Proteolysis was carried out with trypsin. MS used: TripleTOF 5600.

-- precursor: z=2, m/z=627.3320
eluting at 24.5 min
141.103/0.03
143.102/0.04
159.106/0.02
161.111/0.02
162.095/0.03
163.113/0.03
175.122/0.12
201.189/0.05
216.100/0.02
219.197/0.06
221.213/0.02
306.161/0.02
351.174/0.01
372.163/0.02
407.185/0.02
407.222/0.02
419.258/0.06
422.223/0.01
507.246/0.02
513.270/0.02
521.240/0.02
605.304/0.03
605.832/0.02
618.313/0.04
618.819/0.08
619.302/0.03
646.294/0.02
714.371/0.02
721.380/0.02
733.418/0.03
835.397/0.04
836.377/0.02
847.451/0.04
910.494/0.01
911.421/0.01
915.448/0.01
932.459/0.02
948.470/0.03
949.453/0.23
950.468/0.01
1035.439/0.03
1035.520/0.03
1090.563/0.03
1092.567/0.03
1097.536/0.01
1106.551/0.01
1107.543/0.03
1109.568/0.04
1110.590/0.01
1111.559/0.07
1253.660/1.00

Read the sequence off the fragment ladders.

Precursor m/z 627.3320, charge 2+, neutral mass 1252.649 Da.

We read the y series from the C-terminus, starting from water plus a proton (19.018):
y1 175.122: +156.104 = R
y2 306.161: +131.039 = M
y4 521.240: +215.079 = possibly N + T, or Q + S
y 835.397: +314.157 = possibly Q + W
From the final y ion to the full peptide (MH+): 418.26 = N with the terminal +304.21

b ladder from the N-terminus, baseline proton = 1.007:
b1 419.258: +418.251 = N with the terminal +304.21
b 733.418: +314.160 = a gap that this step does not resolve
b 847.451: +114.033 = N
From the last b ion up to MH+ less water: 388.20 = a gap that this step does not resolve

b 847.451 plus y 306.161 differs from the neutral mass plus two protons by 101.05 = T

What the steps support is [+304.2054]-N[314.160 Da]NTMR; they leave the rest open.

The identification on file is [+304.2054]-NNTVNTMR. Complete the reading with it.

The gap of 314.160 is NTV, calculated 314.159.
Whole peptide: calculated 1252.650 Da, measured 1252.649.

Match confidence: 0.99
Peak annotations:
175.122 y1
306.161 y2
419.258 b1
521.240 y4
618.819 precursor-17^2
721.380 y6
733.418 b4
835.397 y7
847.451 b5
1253.660 precursor